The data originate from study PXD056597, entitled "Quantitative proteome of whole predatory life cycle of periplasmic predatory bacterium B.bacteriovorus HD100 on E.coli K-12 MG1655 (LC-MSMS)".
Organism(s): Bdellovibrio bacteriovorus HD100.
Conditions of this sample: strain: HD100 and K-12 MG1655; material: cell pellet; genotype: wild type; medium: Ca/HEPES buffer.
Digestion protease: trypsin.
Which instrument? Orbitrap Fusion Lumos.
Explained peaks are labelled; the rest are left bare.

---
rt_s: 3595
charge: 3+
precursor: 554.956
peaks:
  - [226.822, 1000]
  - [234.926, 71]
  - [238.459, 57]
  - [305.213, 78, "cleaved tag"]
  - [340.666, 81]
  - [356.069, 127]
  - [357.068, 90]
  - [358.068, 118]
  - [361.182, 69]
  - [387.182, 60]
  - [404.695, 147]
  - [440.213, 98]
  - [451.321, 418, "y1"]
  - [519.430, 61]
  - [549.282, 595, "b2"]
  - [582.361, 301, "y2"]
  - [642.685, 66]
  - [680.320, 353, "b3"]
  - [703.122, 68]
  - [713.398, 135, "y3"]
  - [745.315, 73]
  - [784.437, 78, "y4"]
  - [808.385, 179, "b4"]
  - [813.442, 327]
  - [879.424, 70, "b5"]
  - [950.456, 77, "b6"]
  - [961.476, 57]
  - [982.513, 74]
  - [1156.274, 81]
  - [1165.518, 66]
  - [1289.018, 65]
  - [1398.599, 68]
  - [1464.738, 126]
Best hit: (+304.21)-EDMQAAMMK(+304.21)
Certainty: near certain, 99%
Chemical formula: C57[13C]14H121N13[15N]4O21S3 | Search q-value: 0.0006 | Organism: Bdellovibrio bacteriovorus | Neutral mass: 1661.846 Da